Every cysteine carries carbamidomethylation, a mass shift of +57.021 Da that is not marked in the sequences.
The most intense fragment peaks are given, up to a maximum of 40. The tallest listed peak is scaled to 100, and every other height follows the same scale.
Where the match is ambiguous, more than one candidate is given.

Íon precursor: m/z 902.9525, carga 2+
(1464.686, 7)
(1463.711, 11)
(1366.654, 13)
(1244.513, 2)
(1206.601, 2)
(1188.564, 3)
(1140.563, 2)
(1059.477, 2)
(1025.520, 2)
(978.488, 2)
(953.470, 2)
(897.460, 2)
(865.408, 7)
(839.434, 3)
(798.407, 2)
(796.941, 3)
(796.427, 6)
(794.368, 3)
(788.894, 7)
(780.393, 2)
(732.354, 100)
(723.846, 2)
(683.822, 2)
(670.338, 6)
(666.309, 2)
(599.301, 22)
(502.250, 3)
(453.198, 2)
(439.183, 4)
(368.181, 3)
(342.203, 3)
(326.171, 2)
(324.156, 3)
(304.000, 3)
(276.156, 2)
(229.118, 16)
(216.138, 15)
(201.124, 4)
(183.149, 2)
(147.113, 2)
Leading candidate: VELPPEDQVQAPPEEK
Confidence: confident, 99%
Modifications: none; Mass error: +0.8 ppm; Matched intensity: 77%; Source protein: A-kinase anchoring protein 12 (AKAP12, A0A3Q1MSB2); Location: 358-373; Protein's organism: Bos taurus; Residues whose order the peaks leave open: V1-E2, P5-E6, P13-E14
Assigned peaks:
(1464.686, 7) (unknown)
(1463.711, 11) (y_13)
(1366.654, 13) (y_12)
(1244.513, 2) (unknown)
(1206.601, 2) (b_11)
(1188.564, 3) (unknown)
(1140.563, 2) (y_10)
(1059.477, 2) (unknown)
(1025.520, 2) (y_9)
(978.488, 2) (unknown)
(953.470, 2) (unknown)
(897.460, 2) (y_8)
(865.408, 7) (unknown)
(839.434, 3) (unknown)
(798.407, 2) (y_7)
(796.941, 3) (unknown)
(796.427, 6) (unknown)
(794.368, 3) (unknown)
(788.894, 7) (y_14^2)
(780.393, 2) (b_7)
(732.354, 100) (y_13^2)
(723.846, 2) (y_13-17^2)
(683.822, 2) (y_12^2)
(670.338, 6) (y_6)
(666.309, 2) (internal-PPEDQV)
(599.301, 22) (y_5)
(502.250, 3) (y_4)
(453.198, 2) (internal-PPEE)
(439.183, 4) (internal-PPED)
(368.181, 3) (unknown)
(342.203, 3) (b_3)
(326.171, 2) (unknown)
(324.156, 3) (internal-PPE)
(304.000, 3) (unknown)
(276.156, 2) (y_2)
(229.118, 16) (b_2)
(216.138, 15) (unknown)
(201.124, 4) (a_2)
(183.149, 2) (unknown)
(147.113, 2) (y_1)

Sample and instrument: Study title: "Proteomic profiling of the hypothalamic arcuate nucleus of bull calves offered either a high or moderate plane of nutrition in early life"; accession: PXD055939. Organism: Bos taurus. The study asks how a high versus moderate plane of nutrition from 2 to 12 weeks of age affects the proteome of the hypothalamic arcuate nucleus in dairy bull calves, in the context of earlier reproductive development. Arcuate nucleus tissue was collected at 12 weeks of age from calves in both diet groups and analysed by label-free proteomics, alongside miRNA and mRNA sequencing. The sample: material: hypothalamic arcuate nucleus. Proteolytic enzyme: trypsin. These are HCD spectra acquired on Q Exactive HF.